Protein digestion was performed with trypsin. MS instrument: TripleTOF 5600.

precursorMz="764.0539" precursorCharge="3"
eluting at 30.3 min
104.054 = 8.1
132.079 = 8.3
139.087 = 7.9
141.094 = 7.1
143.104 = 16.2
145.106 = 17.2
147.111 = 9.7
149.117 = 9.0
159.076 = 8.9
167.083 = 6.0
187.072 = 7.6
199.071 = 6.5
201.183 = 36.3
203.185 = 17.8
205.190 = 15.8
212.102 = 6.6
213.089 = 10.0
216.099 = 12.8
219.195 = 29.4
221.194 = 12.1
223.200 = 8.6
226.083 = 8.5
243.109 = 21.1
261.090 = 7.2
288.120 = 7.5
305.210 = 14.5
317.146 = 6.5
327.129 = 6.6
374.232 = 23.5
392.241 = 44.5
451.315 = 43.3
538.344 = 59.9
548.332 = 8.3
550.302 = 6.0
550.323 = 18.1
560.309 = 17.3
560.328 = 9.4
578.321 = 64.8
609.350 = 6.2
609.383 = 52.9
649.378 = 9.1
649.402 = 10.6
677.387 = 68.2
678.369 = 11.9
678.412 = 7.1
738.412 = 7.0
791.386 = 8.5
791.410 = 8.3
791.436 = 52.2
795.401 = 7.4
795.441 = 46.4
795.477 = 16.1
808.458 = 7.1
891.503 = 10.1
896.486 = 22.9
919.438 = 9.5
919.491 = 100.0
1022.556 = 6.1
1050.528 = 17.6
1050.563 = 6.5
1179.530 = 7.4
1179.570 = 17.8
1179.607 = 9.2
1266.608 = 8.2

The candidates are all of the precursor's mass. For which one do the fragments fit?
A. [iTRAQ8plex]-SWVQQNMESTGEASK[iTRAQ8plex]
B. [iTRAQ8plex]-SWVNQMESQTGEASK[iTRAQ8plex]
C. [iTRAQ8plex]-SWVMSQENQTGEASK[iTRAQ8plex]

The answer is B.

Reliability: 0.99
Assignments: 104.054 [Imm-M] | 159.076 [int. TG] | 187.072 [int. GE] | 216.099 [int. SQ] | 243.109 [int. NQ] | 261.090 [int. ME] | 288.120 [int. TGE] | 305.210 [tag ion] | 392.241 [b(1)] | 451.315 [y(1)] | 538.344 [y(2)] | 550.323 [a(2)] | 560.309 [b(2)-H2O] | 578.321 [b(2)] | 609.383 [y(3)] | 649.402 [a(3)] | 677.387 [b(3)] | 738.412 [y(4)] | 791.436 [b(4)] | 795.441 [y(5)] | 896.486 [y(6)] | 919.491 [b(5)] | 1050.528 [b(6)] | 1179.570 [b(7)] | 1266.608 [b(8)]